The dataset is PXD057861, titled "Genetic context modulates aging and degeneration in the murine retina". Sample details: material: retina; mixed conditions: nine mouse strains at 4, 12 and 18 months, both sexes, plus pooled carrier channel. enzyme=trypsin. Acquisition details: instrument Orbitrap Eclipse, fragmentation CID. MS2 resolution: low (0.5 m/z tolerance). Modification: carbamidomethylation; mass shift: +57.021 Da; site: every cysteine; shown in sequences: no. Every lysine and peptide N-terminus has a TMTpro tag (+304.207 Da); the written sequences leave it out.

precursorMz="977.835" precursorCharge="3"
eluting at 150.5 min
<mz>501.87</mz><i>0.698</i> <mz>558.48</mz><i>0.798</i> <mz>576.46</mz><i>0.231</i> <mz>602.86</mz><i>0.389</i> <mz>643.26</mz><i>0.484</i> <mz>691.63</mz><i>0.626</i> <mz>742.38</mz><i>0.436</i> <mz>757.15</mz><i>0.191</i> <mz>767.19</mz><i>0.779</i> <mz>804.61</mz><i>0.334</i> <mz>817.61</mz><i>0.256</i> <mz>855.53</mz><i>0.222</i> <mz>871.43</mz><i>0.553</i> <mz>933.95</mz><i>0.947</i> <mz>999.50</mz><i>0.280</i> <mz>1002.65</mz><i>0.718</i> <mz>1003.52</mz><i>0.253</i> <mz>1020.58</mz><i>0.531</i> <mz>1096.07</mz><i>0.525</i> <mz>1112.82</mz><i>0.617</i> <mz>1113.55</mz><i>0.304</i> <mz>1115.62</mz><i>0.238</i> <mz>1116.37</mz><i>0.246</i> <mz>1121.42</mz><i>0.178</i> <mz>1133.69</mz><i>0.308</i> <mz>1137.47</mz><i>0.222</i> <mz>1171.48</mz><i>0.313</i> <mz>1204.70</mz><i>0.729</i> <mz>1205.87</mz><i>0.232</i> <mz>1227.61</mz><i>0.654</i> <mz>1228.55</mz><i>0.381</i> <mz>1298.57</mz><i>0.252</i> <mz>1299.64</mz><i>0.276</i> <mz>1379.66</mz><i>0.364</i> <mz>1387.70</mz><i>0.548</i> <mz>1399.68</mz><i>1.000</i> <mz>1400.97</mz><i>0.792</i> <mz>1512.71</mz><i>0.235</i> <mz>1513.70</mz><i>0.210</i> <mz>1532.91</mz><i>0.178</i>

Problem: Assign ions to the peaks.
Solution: 576.46 [b3+]; 643.26 [y5+]; 742.38 [y6+]; 757.15 [y13++]; 767.19 [b12++]; 804.61 [b5+]; 817.61 [b13++]; 855.53 [y15-H2O++]; 871.43 [y7+]; 999.50 [y8+]; 1020.58 [b7+]; 1096.07 [b18++]; 1115.62 [b8-H2O+]; 1121.42 [y20++]; 1133.69 [b8+]; 1204.70 [b9+]; 1205.87 [b9+ 13C]; 1227.61 [y10+]; 1228.55 [y10+ 13C]; 1298.57 [y11+]; 1379.66 [b23++]; 1399.68 [y12+]; 1512.71 [y13+]; 1513.70 [y13+ 13C]; 1532.91 [b12+]

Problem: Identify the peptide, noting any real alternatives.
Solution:
* TAVDLESLASQLTADLQEVSEDHR | 99%

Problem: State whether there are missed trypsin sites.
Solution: Zero.

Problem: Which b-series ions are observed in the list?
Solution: b3, b5, b7, b8, b9, b12, b13, b18 and b23.

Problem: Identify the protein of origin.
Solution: Retinol-binding protein 3 (Rbp3, P49194), residues 673 to 696.

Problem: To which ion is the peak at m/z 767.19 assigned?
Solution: Peak at m/z 767.19, assigned b12++: the first 12 residues (TAVDLESLASQL), charge 2+.